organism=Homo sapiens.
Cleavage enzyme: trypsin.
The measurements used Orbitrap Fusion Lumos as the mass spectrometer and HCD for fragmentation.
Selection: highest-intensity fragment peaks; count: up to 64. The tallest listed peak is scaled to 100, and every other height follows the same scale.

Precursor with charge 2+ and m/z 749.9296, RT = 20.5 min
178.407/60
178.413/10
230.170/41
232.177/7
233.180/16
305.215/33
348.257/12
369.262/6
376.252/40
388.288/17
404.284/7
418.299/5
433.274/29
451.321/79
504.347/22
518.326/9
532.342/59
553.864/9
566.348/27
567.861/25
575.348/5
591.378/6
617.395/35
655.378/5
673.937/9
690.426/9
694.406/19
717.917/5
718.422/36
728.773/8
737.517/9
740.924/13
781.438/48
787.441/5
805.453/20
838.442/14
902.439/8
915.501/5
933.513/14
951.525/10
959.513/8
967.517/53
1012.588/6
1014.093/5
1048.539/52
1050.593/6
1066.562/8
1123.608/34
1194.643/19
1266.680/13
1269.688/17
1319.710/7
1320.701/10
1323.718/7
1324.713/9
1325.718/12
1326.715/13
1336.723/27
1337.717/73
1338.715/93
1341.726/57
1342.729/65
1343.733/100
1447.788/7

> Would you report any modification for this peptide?
Yes, list a TMTpro tag on the N-terminus and a TMTpro tag on K8.

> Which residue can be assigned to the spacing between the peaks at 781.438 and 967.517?
A difference of 186.079 is observed; it matches tryptophan (W), residue mass 186.079.

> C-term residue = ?
Lysine (K)

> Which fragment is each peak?
451.32 y1, 566.35 y2, 694.41 y3, 781.44 y4, 967.52 y5, 1123.61 y7, 376.25 b1, 433.27 b2, 532.34 b3, 718.42 b4, 805.45 b5, 933.51 b6, 1048.54 b7, 787.44 b5-H2O, 915.50 b6-H2O, 348.26 a1, 504.35 a3, 690.43 a4, 740.92 precursor-H2O²⁺, 305.22 whole tag

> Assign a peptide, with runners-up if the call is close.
{"[TMTpro]-AGVWSQDK[TMTpro]": "almost certain"}

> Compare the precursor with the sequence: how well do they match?
From the calculated m/z, 749.9291, an error of +0.6 ppm follows.